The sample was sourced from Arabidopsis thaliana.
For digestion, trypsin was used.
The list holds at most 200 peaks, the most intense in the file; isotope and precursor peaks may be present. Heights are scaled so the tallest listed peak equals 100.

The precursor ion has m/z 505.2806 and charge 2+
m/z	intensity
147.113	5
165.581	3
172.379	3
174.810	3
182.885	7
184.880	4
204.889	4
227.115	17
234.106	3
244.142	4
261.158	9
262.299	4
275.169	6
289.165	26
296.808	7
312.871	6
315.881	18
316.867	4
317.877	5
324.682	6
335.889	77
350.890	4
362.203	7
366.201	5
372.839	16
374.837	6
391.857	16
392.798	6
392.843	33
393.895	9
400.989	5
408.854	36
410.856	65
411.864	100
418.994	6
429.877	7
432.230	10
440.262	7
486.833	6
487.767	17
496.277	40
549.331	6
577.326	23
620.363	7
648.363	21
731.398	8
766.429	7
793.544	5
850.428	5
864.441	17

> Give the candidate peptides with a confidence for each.
* SRPVHATNK [firm]

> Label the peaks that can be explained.
147.113 y1, 261.158 y2, 362.203 y3, 766.429 y7, 244.142 b2, 440.262 b4, 577.326 b5, 289.165 b5 2+, 648.363 b6, 324.682 b6 2+, 432.230 b8 2+, 227.115 b2-NH3, 731.398 b7-H2O, 366.201 b7-H2O 2+, 549.331 a5, 620.363 a6, 496.277 p-H2O 2+

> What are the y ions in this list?
y1, y2, y3 and y7.

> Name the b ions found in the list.
b2, b4, b5, b6 and b8.

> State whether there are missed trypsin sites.
No, none.

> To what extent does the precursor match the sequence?
The expected m/z is 505.2805, making the error +0.2 ppm.